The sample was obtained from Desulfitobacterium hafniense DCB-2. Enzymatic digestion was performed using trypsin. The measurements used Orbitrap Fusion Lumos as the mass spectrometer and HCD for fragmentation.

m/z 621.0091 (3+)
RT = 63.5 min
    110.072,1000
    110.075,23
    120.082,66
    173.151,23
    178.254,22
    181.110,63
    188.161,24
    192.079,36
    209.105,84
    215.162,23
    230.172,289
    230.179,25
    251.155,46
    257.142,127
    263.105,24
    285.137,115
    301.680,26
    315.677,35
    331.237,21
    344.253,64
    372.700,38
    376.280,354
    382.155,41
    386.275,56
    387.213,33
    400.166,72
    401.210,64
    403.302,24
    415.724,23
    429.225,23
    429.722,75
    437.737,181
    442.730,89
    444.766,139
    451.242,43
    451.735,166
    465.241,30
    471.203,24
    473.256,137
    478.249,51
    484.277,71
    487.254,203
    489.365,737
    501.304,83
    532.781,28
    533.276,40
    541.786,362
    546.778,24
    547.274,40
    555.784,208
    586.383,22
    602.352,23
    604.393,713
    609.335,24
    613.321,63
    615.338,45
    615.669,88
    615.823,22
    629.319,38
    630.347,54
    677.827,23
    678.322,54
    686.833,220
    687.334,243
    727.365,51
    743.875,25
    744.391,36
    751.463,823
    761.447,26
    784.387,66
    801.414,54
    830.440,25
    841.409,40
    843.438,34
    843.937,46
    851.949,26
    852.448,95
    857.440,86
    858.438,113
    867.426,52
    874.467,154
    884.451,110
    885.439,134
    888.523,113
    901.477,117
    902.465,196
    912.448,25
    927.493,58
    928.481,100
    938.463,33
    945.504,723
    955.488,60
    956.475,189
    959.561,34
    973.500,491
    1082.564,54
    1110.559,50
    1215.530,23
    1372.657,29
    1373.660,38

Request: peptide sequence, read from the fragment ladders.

For precursor m/z 621.0091 and charge 3+: neutral mass 1860.005 Da.

With water plus a proton (19.018) as the starting point, the y ladder from the C-terminus reads:
y1 376.280: +357.262 = K(+229.16)
y2 489.365: +113.085 = L/I
y3 604.393: +115.028 = D
y4 751.463: +147.070 = F
y5 888.523: +137.060 = H
y6 959.561: +71.038 = A
Delta mass, final y ion to intact peptide (MH+): 901.45 = residues not identified by this step

b series, N-terminal end first, starting from the mass of a proton (1.007):
b1 386.275: +385.268 = R with the terminal +229.16
b2 501.304: +115.029 = D
b3 630.347: +129.043 = E
b4 744.391: +114.044 = N
b5 801.414: +57.023 = G
b6 902.465: +101.051 = T
b7 973.500: +71.035 = A
b8 1110.559: +137.059 = H
b10 1372.657: +262.098 = maybe D + F, or M + M; order not shown
Step from the final b ion to the whole peptide (MH+ - H2O): 470.35 = maybe K(+229.16) + L/I; order not shown

Match: [TMT6plex]-RDENGTAHFDLK[TMT6plex], calculated mass 1859.990 Da. The masses do not tell L from I, so that choice is not read from the ladders.

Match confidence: 99%
Assigned peaks: imm(H) (110.072), imm(F) (120.082), internal AH-CO (181.110), internal AH (209.105), intact tag (230.172), b2++ (251.155), internal HF-CO (257.142), internal FD (263.105), internal HF (285.137), b3++ (315.677), b4++ (372.700), y1 (376.280), b1 (386.275), internal HFD (400.166), b5++ (401.210), b6-H2O++ (442.730), y5++ (444.766), b6++ (451.735), internal AHFD (471.203), b7-H2O++ (478.249), b2-NH3 (484.277), b7++ (487.254), y2 (489.365), b2 (501.304), b8-H2O++ (546.778), b8-NH3++ (547.274), b8++ (555.784), y3-H2O (586.383), a3 (602.352), y3 (604.393), b3-NH3 (613.321), prec-NH3+++ (615.338), prec-NH3+++ 13C (615.669), b9++ (629.319), b3 (630.347), b10-H2O++ (677.827), b10-NH3++ (678.322), b10++ (686.833), b10++ 13C (687.334), b4-NH3 (727.365), b4 (744.391), y4 (751.463), b5-NH3 (784.387), b5 (801.414), a6 (874.467), b6-H2O (884.451), b6-NH3 (885.439), y5 (888.523), b6 (902.465), a7 (945.504), b7-H2O (955.488), b7-NH3 (956.475), y6 (959.561), b7 (973.500), a8 (1082.564), b8 (1110.559), b10 (1372.657), b10 13C (1373.660)